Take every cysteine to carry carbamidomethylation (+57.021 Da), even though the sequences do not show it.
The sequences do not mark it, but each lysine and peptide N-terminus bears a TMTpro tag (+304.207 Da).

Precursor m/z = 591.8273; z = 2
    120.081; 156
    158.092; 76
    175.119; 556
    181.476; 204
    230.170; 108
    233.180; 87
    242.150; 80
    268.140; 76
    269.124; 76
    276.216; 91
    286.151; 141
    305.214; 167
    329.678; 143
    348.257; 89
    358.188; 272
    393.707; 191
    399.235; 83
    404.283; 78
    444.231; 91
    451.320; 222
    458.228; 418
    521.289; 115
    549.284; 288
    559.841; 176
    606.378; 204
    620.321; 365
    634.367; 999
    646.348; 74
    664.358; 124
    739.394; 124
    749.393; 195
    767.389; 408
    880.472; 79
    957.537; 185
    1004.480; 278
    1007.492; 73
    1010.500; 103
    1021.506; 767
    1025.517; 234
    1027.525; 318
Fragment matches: 175.119 [y1 +R]; 634.367 [y5]; 749.393 [y6 +D]; 549.284 [b2 +ED]; 620.321 [b3 +A]; 767.389 [b4 +F]; 880.472 [b5 +L]; 158.092 [y1-NH3]; 286.151 [y2-NH3]; 399.235 [y3-NH3]; 521.289 [a2]; 739.394 [a4]; 242.150 [internal LQ]; 120.081 [Imm-F]; 305.214 [whole tag]
Proposed peptide: EDAFLQR (0.99)
Modified residues: only the fixed ones
Chemical formula: C46[13C]7H84N12[15N]2O16
Calculated mass: 1181.6365 Da
Mass error: +3.0 ppm
Share of listed intensity explained: 45%
Bond coverage: 6 of 6
Protein: Epidermal growth factor receptor (Egfr, Q01279)
Location: 1062-1068
Organism: Mus musculus

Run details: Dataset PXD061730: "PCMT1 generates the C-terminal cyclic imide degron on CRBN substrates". Species listed for the study: Homo sapiens and Mus musculus. Experimental condition: run type: fraction series; material: hippocampus; tmt channels: wild type and Crbn knockout mice (4 each); fraction: 14. Digested with trypsin. Recorded with HCD fragmentation (instrument: Orbitrap Eclipse).